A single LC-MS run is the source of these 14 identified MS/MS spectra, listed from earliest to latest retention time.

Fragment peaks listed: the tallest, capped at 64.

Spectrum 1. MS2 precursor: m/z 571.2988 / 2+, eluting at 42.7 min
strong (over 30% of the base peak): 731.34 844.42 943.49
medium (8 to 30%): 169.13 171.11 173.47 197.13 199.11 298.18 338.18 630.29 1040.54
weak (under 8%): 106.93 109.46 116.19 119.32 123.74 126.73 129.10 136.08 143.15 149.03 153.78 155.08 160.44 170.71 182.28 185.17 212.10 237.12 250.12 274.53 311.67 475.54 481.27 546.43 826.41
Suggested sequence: TPVLGYPSPPGG (probable)
Mods: none; Cleavages seen: 4 of 11; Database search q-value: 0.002; Source protein: Sterol regulatory element-binding protein 1 (SREBF1, P36956); Location: 160-171
Matched peaks:
* 136.08 = imm. Y
* 155.08 = PG internal
* 169.13 = PV-CO internal
* 171.11 = a2
* 197.13 = PV internal
* 199.11 = b2
* 212.10 = y3-H2O
* 298.18 = b3
* 731.34 = y8
* 826.41 = y9-H2O
* 844.42 = y9
* 943.49 = y10
* 1040.54 = y11

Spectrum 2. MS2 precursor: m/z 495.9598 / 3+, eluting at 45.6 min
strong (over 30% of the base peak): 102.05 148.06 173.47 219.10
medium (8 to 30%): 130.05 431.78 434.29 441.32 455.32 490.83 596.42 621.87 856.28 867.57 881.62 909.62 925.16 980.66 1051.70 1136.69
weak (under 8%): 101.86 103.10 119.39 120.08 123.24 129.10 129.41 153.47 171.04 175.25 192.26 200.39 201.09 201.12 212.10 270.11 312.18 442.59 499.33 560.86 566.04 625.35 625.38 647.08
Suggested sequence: VRKIVSLLAASEAE (probable)
Mods: none; Cleavages seen: 6 of 13; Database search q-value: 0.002; Source protein: Legumain (LGMN, Q99538); Location: 349-362
Matched peaks:
* 102.05 = imm. E
* 120.08 = b2-NH3²⁺
* 130.05 = y1-H2O
* 148.06 = y1
* 201.09 = y2-H2O
* 201.12 = SL internal
* 219.10 = y2
* 455.32 = b8²⁺
* 490.83 = b9²⁺
* 560.86 = b11-H2O²⁺
* 596.42 = b5
* 625.38 = b12-H2O²⁺
* 881.62 = a8
* 909.62 = b8
* 980.66 = b9
* 1051.70 = b10

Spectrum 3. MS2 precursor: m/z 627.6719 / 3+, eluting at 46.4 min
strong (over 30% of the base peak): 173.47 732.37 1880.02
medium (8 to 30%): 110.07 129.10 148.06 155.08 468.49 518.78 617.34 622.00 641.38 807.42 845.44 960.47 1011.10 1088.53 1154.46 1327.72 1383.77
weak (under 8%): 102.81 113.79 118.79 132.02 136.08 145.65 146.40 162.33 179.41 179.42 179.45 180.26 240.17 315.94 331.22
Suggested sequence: GPLKFLHQDIDSGQGIR (probable)
Mods: none; Cleavages seen: 7 of 16; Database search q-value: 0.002; Source protein: Cation-independent mannose-6-phosphate receptor (IGF2R, P11717); Location: 1049-1065
Matched peaks:
* 110.07 = imm. H
* 155.08 = b2
* 240.17 = a3
* 518.78 = b9²⁺
* 617.34 = y6
* 622.00 = parent-NH3³⁺
* 732.37 = y7
* 807.42 = y14²⁺
* 845.44 = y8
* 960.47 = y9
* 1088.53 = y10

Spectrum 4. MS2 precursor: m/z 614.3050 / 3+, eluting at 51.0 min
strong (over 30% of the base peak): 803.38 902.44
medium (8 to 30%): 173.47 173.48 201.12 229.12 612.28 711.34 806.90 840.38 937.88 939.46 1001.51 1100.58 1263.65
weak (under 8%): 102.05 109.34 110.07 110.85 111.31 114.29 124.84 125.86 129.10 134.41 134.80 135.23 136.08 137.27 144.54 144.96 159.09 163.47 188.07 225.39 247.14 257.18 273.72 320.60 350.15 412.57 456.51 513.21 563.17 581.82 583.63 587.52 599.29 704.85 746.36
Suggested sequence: VEPDHYVVVGAQRDAW (probable)
Mods: none; Cleavages seen: 7 of 15; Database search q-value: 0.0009; Source protein: Transferrin receptor protein 1 (TFRC, P02786); Location: 397-412
Matched peaks:
* 102.05 = imm. E
* 110.07 = imm. H
* 136.08 = imm. Y
* 159.09 = imm. W
* 201.12 = a2
* 229.12 = b2
* 350.15 = PDH internal
* 513.21 = PDHY internal
* 612.28 = PDHYV internal
* 711.34 = PDHYVV internal
* 746.36 = y6
* 803.38 = y7
* 806.90 = y14²⁺
* 840.38 = b7
* 902.44 = y8
* 939.46 = b8
* 1001.51 = y9
* 1100.58 = y10
* 1263.65 = y11

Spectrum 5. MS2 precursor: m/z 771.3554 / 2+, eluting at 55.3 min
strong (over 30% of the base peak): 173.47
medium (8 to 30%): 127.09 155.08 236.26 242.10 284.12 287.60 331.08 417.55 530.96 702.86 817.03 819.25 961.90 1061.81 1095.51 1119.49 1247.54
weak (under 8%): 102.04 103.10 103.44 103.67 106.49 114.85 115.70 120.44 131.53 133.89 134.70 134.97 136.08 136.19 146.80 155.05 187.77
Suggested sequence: GPEYWDRNTQIY (probable)
Mods: none; Cleavages seen: 5 of 11; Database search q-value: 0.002; Source protein: HLA class I histocompatibility antigen, B alpha chain (HLA-B, P01889); Location: 80-91
Matched peaks:
* 127.09 = a2
* 136.08 = imm. Y
* 155.08 = b2
* 284.12 = b3
* 1095.51 = y8
* 1119.49 = b9
* 1247.54 = b10

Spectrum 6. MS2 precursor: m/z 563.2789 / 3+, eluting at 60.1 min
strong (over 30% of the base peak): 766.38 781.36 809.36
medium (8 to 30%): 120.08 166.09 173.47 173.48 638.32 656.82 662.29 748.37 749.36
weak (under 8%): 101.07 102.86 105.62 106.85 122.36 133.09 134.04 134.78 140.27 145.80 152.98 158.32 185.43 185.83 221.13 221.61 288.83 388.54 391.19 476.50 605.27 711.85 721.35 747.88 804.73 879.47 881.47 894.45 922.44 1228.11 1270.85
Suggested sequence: DGRFEGFIQTRGGTF (probable)
Mods: none; Cleavages seen: 6 of 14; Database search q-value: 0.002; Source protein: Disintegrin and metalloproteinase domain-containing protein 10 (ADAM10, O14672); Location: 121-135
Matched peaks:
* 101.07 = imm. Q
* 120.08 = imm. F
* 166.09 = y1
* 605.27 = b5
* 638.32 = y6
* 662.29 = b6
* 748.37 = y7-H2O
* 749.36 = y7-NH3
* 766.38 = y7
* 781.36 = a7
* 809.36 = b7
* 879.47 = y8
* 894.45 = a8
* 922.44 = b8

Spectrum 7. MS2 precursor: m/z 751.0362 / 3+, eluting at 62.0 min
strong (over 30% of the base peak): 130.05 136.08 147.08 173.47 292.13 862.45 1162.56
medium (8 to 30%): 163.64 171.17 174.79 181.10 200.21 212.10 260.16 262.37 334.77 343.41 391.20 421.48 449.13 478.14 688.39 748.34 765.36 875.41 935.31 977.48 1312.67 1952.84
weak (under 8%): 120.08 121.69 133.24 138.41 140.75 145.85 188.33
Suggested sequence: YQVLNM(+15.99)PNLNADQRNGFIQ (probable)
Mods: oxidation on M6; Cleavages seen: 8 of 18; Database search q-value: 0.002; Source protein: Immunoglobulin G-binding protein A (spa, P38507); Location: 48-66
Matched peaks:
* 120.08 = imm. F
* 130.05 = y1-NH3
* 136.08 = imm. Y
* 147.08 = y1
* 212.10 = PN internal
* 260.16 = y2
* 292.13 = b2
* 391.20 = b3
* 748.34 = b6-NH3
* 765.36 = b6
* 862.45 = y7
* 977.48 = y8
* 1162.56 = y10

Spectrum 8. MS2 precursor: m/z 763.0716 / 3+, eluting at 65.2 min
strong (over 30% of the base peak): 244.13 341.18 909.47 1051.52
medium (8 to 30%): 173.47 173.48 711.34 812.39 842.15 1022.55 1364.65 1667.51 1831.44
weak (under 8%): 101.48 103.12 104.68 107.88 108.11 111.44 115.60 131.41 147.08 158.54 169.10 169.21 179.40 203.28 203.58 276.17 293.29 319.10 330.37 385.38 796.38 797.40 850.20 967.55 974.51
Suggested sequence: APAPASATEILLTPAREEQPPQ (probable)
Mods: none; Cleavages seen: 8 of 21; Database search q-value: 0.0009; Source protein: Integral membrane protein 2C (ITM2C, Q9NQX7); Location: 25-46
Matched peaks:
* 147.08 = y1
* 169.10 = b2
* 244.13 = y2
* 341.18 = y3
* 711.34 = PAREEQ internal
* 796.38 = b9
* 909.47 = b10
* 1022.55 = b11
* 1051.52 = y9

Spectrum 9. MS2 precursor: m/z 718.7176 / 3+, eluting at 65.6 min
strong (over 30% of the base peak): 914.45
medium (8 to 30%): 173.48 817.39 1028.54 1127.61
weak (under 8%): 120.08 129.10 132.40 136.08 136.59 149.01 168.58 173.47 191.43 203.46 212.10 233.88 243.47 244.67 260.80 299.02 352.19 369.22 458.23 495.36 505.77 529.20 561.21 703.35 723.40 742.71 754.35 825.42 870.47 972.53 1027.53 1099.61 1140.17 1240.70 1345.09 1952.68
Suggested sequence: KPPTADLFTGVLPNGYNPPR (probable)
Mods: none; Cleavages seen: 8 of 19; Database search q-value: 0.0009; Source protein: Lysosomal alpha-mannosidase (MAN2B1, O00754); Location: 246-265
Matched peaks:
* 120.08 = imm. F
* 136.08 = imm. Y
* 212.10 = PN internal
* 352.19 = y3-NH3
* 369.22 = y3
* 505.77 = b10-H2O²⁺
* 703.35 = y6
* 723.40 = b7
* 817.39 = y7
* 870.47 = b8
* 914.45 = y8
* 1027.53 = y9
* 1028.54 = b10
* 1099.61 = a11
* 1127.61 = b11
* 1240.70 = b12

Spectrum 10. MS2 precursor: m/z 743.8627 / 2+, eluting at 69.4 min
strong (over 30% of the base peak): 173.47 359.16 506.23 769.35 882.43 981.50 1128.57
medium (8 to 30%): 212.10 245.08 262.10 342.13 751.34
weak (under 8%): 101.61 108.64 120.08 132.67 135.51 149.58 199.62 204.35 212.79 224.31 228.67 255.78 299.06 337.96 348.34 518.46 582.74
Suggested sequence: TDHGSTGILVFPNE (probable)
Mods: none; Cleavages seen: 5 of 13; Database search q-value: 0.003; Source protein: Legumain (LGMN, Q99538); Location: 146-159
Matched peaks:
* 120.08 = imm. F
* 212.10 = PN internal
* 245.08 = y2-NH3
* 262.10 = y2
* 342.13 = y3-NH3
* 359.16 = y3
* 506.23 = y4
* 751.34 = b8-H2O
* 769.35 = b8
* 882.43 = b9
* 981.50 = b10
* 1128.57 = b11

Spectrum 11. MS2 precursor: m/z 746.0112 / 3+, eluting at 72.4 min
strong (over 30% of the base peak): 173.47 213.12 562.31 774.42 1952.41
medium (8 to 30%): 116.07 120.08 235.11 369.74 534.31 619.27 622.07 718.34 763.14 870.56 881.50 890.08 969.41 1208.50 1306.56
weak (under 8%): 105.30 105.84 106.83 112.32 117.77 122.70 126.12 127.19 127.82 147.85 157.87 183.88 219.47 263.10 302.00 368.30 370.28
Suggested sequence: FDLGDAVVDGENDDPRPPNPP (probable)
Mods: none; Cleavages seen: 6 of 20; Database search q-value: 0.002; Source protein: CD99 antigen (CD99, P14209); Location: 53-73
Matched peaks:
* 116.07 = y1
* 120.08 = imm. F
* 213.12 = y2
* 235.11 = a2
* 263.10 = b2
* 562.31 = PRPPN internal
* 619.27 = b6
* 718.34 = b7
* 774.42 = y7

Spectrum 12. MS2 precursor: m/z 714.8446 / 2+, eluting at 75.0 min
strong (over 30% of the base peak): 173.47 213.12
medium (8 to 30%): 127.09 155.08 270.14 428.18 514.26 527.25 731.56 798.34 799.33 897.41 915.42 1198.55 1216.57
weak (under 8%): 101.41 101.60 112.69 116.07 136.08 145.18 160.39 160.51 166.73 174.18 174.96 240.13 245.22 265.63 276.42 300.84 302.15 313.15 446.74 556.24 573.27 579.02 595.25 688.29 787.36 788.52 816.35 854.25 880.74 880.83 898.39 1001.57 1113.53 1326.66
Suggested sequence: QPYPSGADVPFGPP (probable)
Mods: none; Cleavages seen: 6 of 13; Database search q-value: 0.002; Source protein: NPC intracellular cholesterol transporter 1 (NPC1, O15118); Location: 421-434
Matched peaks:
* 116.07 = y1
* 127.09 = GP-CO internal
* 136.08 = imm. Y
* 155.08 = GP internal
* 213.12 = y2
* 270.14 = y3
* 302.15 = PFG internal
* 313.15 = PSGA internal
* 428.18 = PSGAD internal
* 514.26 = y5
* 527.25 = PSGADV internal
* 556.24 = b5-NH3
* 573.27 = b5
* 798.34 = b8-H2O
* 799.33 = b8-NH3
* 816.35 = b8
* 897.41 = b9-H2O
* 898.39 = b9-NH3
* 915.42 = b9
* 1198.55 = b12-H2O
* 1216.57 = b12

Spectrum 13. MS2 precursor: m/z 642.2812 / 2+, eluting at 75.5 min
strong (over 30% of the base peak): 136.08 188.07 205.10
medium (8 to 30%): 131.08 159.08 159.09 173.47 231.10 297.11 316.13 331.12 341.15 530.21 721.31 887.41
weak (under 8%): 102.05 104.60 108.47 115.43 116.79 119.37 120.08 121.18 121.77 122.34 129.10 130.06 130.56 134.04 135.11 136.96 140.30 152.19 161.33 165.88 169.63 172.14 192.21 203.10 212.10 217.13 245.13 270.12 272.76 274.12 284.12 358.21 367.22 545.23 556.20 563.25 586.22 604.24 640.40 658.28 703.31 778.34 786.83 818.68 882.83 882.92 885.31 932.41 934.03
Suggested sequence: SAGDFGSVGATEW (probable)
Mods: none; Cleavages seen: 5 of 12; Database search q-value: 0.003; Source protein: Transferrin receptor protein 1 (TFRC, P02786); Location: 454-466
Matched peaks:
* 102.05 = imm. E
* 120.08 = imm. F
* 131.08 = a2
* 159.08 = b2
* 159.09 = imm. W
* 205.10 = y1
* 316.13 = y2-H2O
* 331.12 = b4
* 545.23 = y5-H2O
* 563.25 = y5
* 604.24 = b7-H2O
* 703.31 = b8-H2O
* 721.31 = b8
* 778.34 = b9
* 932.41 = b11-H2O

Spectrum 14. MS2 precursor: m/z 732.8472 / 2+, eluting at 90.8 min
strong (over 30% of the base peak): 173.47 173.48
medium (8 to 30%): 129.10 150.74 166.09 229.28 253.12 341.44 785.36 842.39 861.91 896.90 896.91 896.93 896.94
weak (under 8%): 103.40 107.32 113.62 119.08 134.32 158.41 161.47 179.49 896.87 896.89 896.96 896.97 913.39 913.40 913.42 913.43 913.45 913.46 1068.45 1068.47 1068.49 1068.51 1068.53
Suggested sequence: DPTEATAVGAVEASF (probable)
Mods: none; Cleavages seen: 5 of 14; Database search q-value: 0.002; Source protein: Pyruvate kinase PKM (PKM, P14618); Location: 407-421
Matched peaks:
* 166.09 = y1
* 253.12 = y2
* 785.36 = b8
* 842.39 = b9
* 913.43 = b10

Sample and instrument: The sample derives from Homo sapiens. Conditions of this sample: material: B lymphoblastoid cells (EBV-transformed), HLA-DQ8 immunopurified peptides; extract: anti-HLA-DQ immunoaffinity, acid elution. Enzyme: none (no digestion step). Acquisition instrument: Orbitrap Fusion.